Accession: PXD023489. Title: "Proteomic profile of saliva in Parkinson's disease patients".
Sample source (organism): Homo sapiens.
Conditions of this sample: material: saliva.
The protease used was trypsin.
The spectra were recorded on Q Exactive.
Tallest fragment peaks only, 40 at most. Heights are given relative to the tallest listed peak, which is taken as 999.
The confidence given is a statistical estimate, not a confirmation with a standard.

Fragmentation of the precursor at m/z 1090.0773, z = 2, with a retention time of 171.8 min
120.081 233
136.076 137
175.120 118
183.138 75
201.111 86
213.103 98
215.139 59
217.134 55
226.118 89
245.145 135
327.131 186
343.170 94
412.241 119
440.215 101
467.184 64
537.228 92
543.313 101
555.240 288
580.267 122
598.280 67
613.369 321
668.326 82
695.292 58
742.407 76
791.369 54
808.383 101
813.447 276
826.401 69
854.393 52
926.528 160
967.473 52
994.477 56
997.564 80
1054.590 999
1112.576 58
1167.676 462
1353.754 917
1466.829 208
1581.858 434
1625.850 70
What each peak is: 175.12 [y1]; 327.13 [internal-PDN]; 440.22 [internal-PDNI]; 467.18 [b5-18]; 555.24 [internal-PDNID]; 580.27 [b6-18]; 598.28 [b6]; 613.37 [y5]; 668.33 [internal-PDNIDI]; 695.29 [b7-18]; 742.41 [y6]; 808.38 [b8-18]; 813.45 [y7]; 826.40 [b8]; 926.53 [y8]; 994.48 [b9-18]; 997.56 [y9]; 1054.59 [y10]; 1167.68 [y11]; 1353.75 [y12]; 1466.83 [y13]; 1581.86 [y14]
First choice: GTPDNIDIWIGAIAEPLVER (confidence 99%)
Mods: none; Molecular formula: C98H155N25O31; Precursor mass error: +3.7 ppm; Explained intensity: 76%; Bonds covered: 11 of 19; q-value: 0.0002; From protein: Lactoperoxidase (LPO, P22079); Species: Homo sapiens; Neutral mass: 2178.140 Da; Specificity: one end was not made by the enzyme